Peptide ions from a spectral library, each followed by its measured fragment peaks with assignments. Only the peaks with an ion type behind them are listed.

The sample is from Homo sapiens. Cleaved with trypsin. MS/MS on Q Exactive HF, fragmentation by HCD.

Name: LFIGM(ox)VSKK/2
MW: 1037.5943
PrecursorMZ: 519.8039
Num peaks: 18
120.081 64 immonium F
129.103 29 y1-H2O
130.087 6 y1-NH3
147.112 13 y1
233.165 100 a2
261.159 50 b2
275.208 5 y2
362.241 6 y3
389.729 11 y7^2
461.313 4 y4
463.264 13 y8^2
487.806 5 prec-CH4SO^2
601.366 19 y6-CH4SO
665.365 38 y6
714.449 33 y7-CH4SO
778.449 43 y7
861.521 6 y8-CH4SO
925.516 8 y8
Confidence: 0.99

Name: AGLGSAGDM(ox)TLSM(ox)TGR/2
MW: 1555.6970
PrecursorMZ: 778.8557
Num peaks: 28
101.071 18 a2
175.119 71 y1
198.087 21 GSA-H2O internal
216.098 20 GSA internal
232.141 39 y2
299.172 17 b4
333.188 44 y3
368.192 29 b5-H2O
439.228 39 b6-H2O
480.222 22 y4
503.258 35 y5-CH4SO
567.256 100 y5
649.280 16 y13-H2O^2
680.348 41 y6
717.391 16 y7-CH4SO
769.857 58 prec-H2O^2
781.393 51 y7
864.422 27 y8-CH4SO
928.419 31 y8
979.447 24 y9-CH4SO
1036.468 85 y10-CH4SO
1043.467 23 y9
1100.468 78 y10
1107.515 50 y11-CH4SO
1171.511 35 y11
1251.568 15 y13-CH4SO
1258.552 17 y12
1315.552 15 y13
Confidence: 0.99